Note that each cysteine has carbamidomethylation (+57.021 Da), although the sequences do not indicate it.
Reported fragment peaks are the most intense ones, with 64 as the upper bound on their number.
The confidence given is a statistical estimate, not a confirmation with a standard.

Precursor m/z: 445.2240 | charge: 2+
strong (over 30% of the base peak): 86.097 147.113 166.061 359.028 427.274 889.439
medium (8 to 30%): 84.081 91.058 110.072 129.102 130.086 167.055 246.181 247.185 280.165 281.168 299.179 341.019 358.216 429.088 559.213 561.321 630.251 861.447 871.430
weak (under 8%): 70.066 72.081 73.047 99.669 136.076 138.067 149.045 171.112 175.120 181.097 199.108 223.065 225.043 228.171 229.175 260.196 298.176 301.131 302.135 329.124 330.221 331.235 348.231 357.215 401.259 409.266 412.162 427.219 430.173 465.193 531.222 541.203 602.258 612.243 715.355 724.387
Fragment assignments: 147.113 = y1 | 889.439 = p | 166.061 = b1 | 86.097 = imm L/I | 129.102 = y1-H2O | 130.086 = y1-NH3 | 281.168 = y5++ | 630.251 = b5 | 110.072 = imm H | 559.213 = b4 | 84.081 = imm K-NH3 | 561.321 = y5 | 329.124 = b2 | 724.387 = y6 | 612.243 = b5-H2O | 302.135 = internal TEA | 260.196 = y2 | 301.131 = a2 | 331.235 = y3 | 541.203 = b4-H2O | 430.173 = b3 | 138.067 = a1 | 602.258 = a5 | 531.222 = a4 | 136.076 = imm Y | 412.162 = b3-H2O
ID: [+27.9949]-HYTEAIK
Conf.: 0.90
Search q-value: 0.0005
Measured neutral mass: 888.433 Da
Stretches of unproven order: none

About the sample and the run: In terms of species, the sample is from Arabidopsis thaliana. Sample details: strain: Col-0; material: root; treatment: biotin 150 µM, 1 h; extract: streptavidin pull-down of biotinylated proteins. Digestion was done with trypsin. The mass spectrometer was Q Exactive HF. These are deconvoluted peaks, so an ion of higher charge, the precursor included, can appear at its 1+ m/z.